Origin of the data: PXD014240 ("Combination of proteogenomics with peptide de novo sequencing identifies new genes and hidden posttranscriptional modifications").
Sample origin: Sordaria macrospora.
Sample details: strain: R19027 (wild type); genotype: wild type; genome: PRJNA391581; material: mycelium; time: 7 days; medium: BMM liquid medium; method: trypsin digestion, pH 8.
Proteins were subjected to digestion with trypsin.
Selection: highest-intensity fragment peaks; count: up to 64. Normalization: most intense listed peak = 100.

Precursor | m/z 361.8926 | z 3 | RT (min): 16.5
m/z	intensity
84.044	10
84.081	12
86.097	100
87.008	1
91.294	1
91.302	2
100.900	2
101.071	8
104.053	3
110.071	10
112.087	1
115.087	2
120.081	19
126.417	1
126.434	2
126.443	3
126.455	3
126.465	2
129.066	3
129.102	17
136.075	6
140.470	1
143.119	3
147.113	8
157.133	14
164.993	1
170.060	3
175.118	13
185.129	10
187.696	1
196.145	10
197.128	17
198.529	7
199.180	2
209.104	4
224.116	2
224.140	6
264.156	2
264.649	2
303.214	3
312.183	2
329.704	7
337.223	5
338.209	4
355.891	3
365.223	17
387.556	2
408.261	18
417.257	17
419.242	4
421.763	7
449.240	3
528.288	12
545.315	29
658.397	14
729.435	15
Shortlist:
  QLIALQNKR (0.99)
Molecular formula: C47H86N16O13; Calculated mass: 1082.6560 Da; Precursor mass error: -0.1 ppm; Source protein: Uncharacterized protein (SMACR_08584, A0A8S8ZQI8); Order not fixed by the main ion series: Q1-L2
Peaks accounted for:
* 84.04 = imm Q-NH3
* 84.08 = imm K-NH3
* 86.10 = imm L/I
* 101.07 = a1
* 112.09 = imm R-NH3
* 157.13 = int IA-CO
* 175.12 = y1
* 185.13 = int IA
* 224.14 = b2-H2O
* 264.65 = y4-NH3++
* 303.21 = y2
* 329.70 = y5++
* 337.22 = b3-H2O
* 338.21 = b3-NH3
* 355.89 = p-H2O+++
* 365.22 = y6++
* 408.26 = b4-H2O
* 417.26 = y3
* 421.76 = y7++
* 528.29 = y4-NH3
* 545.32 = y4
* 658.40 = y5
* 729.44 = y6